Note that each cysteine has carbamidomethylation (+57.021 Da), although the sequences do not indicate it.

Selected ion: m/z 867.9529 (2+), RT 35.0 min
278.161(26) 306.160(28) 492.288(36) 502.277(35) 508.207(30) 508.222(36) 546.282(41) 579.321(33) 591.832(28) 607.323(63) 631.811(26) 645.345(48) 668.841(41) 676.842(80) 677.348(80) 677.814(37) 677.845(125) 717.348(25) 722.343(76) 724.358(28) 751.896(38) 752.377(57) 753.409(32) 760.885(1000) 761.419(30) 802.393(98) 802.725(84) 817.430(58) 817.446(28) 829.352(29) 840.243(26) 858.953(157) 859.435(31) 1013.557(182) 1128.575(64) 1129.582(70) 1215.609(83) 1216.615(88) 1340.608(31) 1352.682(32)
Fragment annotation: y14++ = 760.89; y9 = 1013.56; precursor-H2O++ = 858.95; y12++ iso2 = 677.85; y11 iso1 = 1216.62; y11 = 1215.61; y12++ iso1 = 677.35; y12++ = 676.84; b7 = 722.34; y10 iso1 = 1129.58; y10 = 1128.58; b6 = 607.32; y7 = 817.43; y14-NH3++ = 752.38; y5 = 645.35; y4 = 546.28; b5-H2O = 502.28; y12 = 1352.68; precursor-NH3++ = 859.44
Top hit: TLPAHSDPVTAVHFSR [0.99]
Modifications: none | Chemical formula: C77H119N23O23 | Precursor mass error: +3.6 ppm | Cleavages seen: 8 of 15

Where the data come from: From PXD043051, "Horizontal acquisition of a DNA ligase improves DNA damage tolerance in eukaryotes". The sample originates from Adineta vaga. Recorded for this sample: material: whole animal soluble protein extract. Proteolysis was carried out with trypsin. Mass spectrometer used: timsTOF Pro.